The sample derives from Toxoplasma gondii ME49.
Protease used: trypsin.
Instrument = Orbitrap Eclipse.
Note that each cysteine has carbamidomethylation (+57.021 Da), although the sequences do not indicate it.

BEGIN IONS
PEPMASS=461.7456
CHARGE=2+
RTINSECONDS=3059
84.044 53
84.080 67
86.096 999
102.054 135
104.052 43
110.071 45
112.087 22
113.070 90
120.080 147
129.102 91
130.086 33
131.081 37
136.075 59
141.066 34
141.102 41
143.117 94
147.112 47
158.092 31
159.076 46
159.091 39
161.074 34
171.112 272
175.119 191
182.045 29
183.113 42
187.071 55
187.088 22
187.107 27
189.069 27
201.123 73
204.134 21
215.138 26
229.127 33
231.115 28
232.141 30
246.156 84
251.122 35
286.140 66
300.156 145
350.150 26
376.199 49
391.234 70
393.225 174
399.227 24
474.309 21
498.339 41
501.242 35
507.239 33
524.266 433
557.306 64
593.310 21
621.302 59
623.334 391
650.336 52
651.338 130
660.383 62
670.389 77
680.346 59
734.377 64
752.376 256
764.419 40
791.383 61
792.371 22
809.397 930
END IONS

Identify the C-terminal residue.
Arginine, symbol R.

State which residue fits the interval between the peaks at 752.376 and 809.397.
Subtraction gives 57.021, which matches the residue mass of glycine (G) (57.021).

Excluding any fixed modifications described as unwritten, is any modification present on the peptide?
No, none to report.

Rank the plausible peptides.
LGEVMFAR
Confidence in the match: 0.99

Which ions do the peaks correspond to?
84.04 -> immonium E-H2O; 86.10 -> immonium L/I; 102.05 -> immonium E; 104.05 -> immonium M; 112.09 -> immonium R-NH3; 120.08 -> immonium F; 143.12 -> a2; 158.09 -> y1-NH3; 159.08 -> int. GE-CO; 171.11 -> b2; 175.12 -> y1; 187.07 -> int. GE; 229.13 -> y2-NH3; 231.12 -> int. VM; 246.16 -> y2; 286.14 -> int. GEV; 300.16 -> b3; 376.20 -> y3-NH3; 393.23 -> y3; 399.23 -> b4; 507.24 -> y4-NH3; 524.27 -> y4; 623.33 -> y5; 752.38 -> y6; 791.38 -> y7-H2O; 792.37 -> y7-NH3; 809.40 -> y7

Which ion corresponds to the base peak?
m/z 86.096 is assigned as immonium L/I, that is, the immonium ion of leucine or isoleucine.

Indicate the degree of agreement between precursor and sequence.
Theory gives m/z 461.7444; the error is then +2.6 ppm.

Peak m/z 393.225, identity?
The m/z 393.225 peak is y3, meaning the last 3 residues (FAR), charge 1+.

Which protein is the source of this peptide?
Transmembrane protein (TGME49_288840, S8EZT3), residues 599 to 606.